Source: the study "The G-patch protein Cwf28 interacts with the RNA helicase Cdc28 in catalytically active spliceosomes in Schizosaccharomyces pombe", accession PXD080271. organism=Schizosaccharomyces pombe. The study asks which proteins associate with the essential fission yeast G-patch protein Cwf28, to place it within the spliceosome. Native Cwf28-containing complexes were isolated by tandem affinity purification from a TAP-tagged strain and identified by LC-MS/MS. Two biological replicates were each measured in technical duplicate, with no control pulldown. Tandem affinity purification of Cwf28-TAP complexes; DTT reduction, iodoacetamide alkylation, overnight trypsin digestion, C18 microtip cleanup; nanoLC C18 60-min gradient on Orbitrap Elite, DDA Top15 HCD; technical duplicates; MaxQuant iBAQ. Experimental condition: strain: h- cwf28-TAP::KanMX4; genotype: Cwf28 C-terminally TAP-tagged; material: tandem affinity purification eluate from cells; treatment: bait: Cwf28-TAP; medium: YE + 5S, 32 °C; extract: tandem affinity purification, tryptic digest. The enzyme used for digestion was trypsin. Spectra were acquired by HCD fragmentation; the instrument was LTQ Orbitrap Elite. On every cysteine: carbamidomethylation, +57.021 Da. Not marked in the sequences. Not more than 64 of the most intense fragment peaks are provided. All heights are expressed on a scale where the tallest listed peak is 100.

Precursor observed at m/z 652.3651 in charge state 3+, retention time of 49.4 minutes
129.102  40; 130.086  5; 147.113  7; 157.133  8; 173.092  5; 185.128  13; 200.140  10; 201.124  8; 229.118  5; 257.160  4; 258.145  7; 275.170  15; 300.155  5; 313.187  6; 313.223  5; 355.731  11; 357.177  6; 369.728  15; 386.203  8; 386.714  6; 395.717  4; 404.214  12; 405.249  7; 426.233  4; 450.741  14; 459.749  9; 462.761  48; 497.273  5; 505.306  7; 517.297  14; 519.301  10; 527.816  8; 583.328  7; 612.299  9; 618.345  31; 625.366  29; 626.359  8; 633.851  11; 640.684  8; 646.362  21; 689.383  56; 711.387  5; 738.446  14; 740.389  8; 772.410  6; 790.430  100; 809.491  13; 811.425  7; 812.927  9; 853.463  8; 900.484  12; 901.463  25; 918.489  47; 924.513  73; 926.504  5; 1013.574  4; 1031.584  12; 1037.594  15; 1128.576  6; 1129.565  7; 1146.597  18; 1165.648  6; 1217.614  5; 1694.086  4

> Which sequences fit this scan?
LAKPTNLADLQTATLEQK
Confidence: 99%
Other candidates: none found

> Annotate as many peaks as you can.
147.11 y1
275.17 y2
404.21 y3
517.30 y4
618.35 y5
689.38 y6
790.43 y7
395.72 y7^2
918.49 y8
459.75 y8^2
1146.60 y10
185.13 b2
313.22 b3
625.37 b6
313.19 b6^2
738.45 b7
369.73 b7^2
809.49 b8
405.25 b8^2
924.51 b9
462.76 b9^2
1037.59 b10
519.30 b10^2
1165.65 b11
583.33 b11^2
633.85 b12^2
129.10 y1-H2O
130.09 y1-NH3
257.16 y2-H2O
258.15 y2-NH3
386.20 y3-H2O
772.41 y7-H2O
386.71 y7-H2O^2
900.48 y8-H2O
901.46 y8-NH3
450.74 y8-H2O^2
1128.58 y10-H2O
1129.57 y10-NH3
812.93 y15-H2O^2
711.39 b14-NH3^2
157.13 a2
646.36 parent-H2O^3
173.09 TA internal
200.14 AK internal
201.12 DL-CO internal
229.12 DL internal
300.16 LAD internal
357.18 DLQ internal
426.23 PTNL internal
497.27 PTNLA internal
612.30 PTNLAD internal